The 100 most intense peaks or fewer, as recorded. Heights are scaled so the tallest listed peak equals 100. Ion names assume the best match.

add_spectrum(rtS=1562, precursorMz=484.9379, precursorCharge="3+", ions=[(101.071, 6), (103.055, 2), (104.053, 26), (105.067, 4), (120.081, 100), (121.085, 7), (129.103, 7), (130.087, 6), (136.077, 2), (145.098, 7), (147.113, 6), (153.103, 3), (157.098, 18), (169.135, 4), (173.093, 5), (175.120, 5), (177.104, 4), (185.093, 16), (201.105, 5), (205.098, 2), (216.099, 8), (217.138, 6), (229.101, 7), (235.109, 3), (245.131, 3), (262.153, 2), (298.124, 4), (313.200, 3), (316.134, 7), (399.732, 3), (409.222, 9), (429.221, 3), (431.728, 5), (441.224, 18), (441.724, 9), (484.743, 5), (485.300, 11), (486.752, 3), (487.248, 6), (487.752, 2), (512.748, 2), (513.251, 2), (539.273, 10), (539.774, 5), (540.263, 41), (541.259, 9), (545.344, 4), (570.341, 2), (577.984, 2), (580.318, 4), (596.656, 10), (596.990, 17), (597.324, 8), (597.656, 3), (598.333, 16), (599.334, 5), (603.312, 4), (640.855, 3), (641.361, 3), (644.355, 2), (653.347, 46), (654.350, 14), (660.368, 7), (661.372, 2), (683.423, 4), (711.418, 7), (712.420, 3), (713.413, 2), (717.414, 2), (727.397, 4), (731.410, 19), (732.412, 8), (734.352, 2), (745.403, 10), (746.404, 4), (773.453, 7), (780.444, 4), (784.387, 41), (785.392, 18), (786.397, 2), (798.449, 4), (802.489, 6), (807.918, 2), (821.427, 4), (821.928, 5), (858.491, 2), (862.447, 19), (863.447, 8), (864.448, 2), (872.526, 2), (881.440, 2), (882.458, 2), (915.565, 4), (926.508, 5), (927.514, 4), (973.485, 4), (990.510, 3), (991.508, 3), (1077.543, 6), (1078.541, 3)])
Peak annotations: y1 +K = 147.113, y7 = 802.489, y8 +I = 915.565, y11^2 +AYM = 640.855, b2 +TA = 173.093, y1-H2O = 129.103, y1-NH3 = 130.087, b11-H2O^2 = 580.318, a2 = 145.098, immonium M = 104.053, immonium Y = 136.077, y11^2 M+1 = 641.361
Match: TAAYMIALSRVEK - fairly confident
Molecular formula: C64H109N17O19S; Monoisotopic mass: 1451.7806 Da; Precursor mass error: +7.7 ppm; Matched intensity: 10%; Backbone bonds with an ion: 4 of 12; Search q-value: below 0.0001; Protein match: Glutamate dehydrogenase (DEACI_1470, A0A8S0W862); Protein positions: 401-413; Organism: Acididesulfobacillus acetoxydans; Observed mass: 1451.792 Da
Looks chimeric with: FGVRPSTISQMADRLEK (4+, m/z 484.51): b2 = 205.098, y4 = 545.344, b6 = 644.355, y5 = 660.368, y6 = 731.410, b7 = 745.403, b8 = 858.491, y7 = 862.447, y8 = 990.510, y9 = 1077.543

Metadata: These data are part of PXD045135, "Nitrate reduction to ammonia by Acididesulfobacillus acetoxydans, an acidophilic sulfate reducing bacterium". Material from Acididesulfobacillus acetoxydans was analysed. Sample details: strain: DSM 29876; material: cells; medium: anoxic basal medium with glycerol and yeast extract; time: mid-exponential phase; treatment: nitrate as electron acceptor (20 mM nitrate). For digestion, trypsin was used. Fragmentation was carried out by HCD, with Orbitrap Exploris 480 as the instrument.